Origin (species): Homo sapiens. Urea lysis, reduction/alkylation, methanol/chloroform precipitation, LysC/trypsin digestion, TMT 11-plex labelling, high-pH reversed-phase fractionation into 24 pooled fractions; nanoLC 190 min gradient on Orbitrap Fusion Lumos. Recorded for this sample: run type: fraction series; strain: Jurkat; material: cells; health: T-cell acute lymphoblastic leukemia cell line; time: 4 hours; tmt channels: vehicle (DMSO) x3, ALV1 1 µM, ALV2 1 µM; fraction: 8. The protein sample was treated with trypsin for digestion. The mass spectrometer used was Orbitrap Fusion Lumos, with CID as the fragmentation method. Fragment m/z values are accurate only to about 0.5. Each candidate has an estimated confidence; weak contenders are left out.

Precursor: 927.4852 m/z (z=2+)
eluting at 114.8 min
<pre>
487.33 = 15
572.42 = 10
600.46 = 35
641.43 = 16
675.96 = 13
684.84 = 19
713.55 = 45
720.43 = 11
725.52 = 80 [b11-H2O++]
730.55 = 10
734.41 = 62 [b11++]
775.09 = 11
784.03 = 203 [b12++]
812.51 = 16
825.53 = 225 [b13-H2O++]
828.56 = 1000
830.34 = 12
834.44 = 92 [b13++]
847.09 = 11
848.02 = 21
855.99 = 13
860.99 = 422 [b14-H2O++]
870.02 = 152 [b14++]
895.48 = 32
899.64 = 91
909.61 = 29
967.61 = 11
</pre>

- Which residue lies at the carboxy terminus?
  Residue: proline (P).

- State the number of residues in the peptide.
  15 residues in total.

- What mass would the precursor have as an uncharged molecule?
  1852.956 Da, calculated as (m/z − 1.00728) × 2.

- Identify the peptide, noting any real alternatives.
  (+229.16)-LWSVDHGEQSVVTAP (0.99)

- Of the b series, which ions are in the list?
  b11, b12, b13 and b14.

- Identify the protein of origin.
  TGF-beta-activated kinase 1 and MAP3K7-binding protein 1 (TAB1, Q15750), residues 490 to 504.

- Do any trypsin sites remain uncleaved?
  The peptide contains none.

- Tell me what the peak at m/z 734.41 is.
  Peak m/z 734.41 -> b11++: the first 11 residues (LWSVDHGEQSV), charge 2+.